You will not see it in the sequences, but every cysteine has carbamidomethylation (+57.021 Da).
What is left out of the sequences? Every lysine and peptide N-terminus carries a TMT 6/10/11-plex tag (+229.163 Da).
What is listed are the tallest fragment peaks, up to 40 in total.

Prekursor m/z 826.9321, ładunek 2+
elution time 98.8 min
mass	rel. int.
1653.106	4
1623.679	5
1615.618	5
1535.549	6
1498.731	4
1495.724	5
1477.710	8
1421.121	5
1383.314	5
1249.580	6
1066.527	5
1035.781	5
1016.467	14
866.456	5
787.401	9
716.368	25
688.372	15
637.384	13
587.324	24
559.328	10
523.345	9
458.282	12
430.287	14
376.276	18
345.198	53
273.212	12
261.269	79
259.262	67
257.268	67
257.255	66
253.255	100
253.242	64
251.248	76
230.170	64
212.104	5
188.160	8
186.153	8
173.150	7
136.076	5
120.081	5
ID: DIEEANDNFK
Probability: 0.99
Chemical formula: C66[13C]8H115N15[15N]2O25
Calculated mass: 1651.8459 Da
Error: +2.3 ppm
Explained intensity: 32%
Order not shown by the fragments: N6-D7
Fragment assignments: 376.276 y1+ | 523.345 y2+ | 637.384 y3+ | 866.456 y5+ | 345.198 b1+ | 458.282 b2+ | 587.324 b3+ | 716.368 b4+ | 787.401 b5+ | 1016.467 b7+ | 430.287 a2+ | 559.328 a3+ | 688.372 a4+ | 120.081 immonium F | 230.170 cleaved tag

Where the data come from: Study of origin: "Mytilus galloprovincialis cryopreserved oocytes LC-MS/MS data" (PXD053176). The sample originates from Mytilus galloprovincialis. Sample details: material: oocytes; multiplexed conditions: seawater control, DMSO 1.5 M, ethylene glycol 1.5 M, each cryoprotectant with flash freezing or monitored slow freezing; fraction: 2. The peptides result from digestion with trypsin. Source instrument: LTQ Orbitrap Elite.